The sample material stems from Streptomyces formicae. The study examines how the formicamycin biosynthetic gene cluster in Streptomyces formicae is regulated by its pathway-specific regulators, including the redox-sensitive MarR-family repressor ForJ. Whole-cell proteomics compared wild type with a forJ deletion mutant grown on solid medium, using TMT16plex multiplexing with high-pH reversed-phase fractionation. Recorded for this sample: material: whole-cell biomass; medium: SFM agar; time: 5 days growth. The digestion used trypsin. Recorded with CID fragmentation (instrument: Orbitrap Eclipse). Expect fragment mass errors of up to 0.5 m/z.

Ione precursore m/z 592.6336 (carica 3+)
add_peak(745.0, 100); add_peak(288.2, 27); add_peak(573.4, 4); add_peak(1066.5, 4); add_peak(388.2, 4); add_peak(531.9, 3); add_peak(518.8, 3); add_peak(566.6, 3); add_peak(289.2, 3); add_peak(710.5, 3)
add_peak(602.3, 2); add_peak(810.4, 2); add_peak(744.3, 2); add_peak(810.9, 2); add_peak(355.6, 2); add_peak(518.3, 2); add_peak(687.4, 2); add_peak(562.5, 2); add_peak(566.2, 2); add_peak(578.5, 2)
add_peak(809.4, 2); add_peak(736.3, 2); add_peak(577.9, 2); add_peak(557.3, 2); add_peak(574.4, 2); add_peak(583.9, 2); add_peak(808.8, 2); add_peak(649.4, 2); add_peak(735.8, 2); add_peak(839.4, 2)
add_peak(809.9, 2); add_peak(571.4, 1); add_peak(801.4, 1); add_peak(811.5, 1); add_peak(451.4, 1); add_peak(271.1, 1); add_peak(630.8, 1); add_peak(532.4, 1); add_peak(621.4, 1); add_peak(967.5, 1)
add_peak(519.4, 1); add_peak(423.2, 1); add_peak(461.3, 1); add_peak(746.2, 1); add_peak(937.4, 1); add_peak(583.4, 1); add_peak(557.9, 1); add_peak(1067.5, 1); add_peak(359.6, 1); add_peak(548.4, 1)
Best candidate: (+304.21)-VNMC(+57.02)GAEHGLDLR
Posterior probability: 99%
Lower-ranked matches: none found
Modified residues: a TMTpro tag on the N-terminus and carbamidomethylation on C4; Chemical formula: C67[13C]7H123N21[15N]2O23S2; Precursor error: +0.6 ppm; Bond coverage: 4 of 12
Fragment matches: y2 = 288.2 | y6++ = 355.6 | b2 = 518.3 | y5 = 573.4 | y5 isotope = 574.4 | b8++ = 602.3 | y6 = 710.5 | b11++ = 745.0 | b7 = 1066.5 | b7 isotope = 1067.5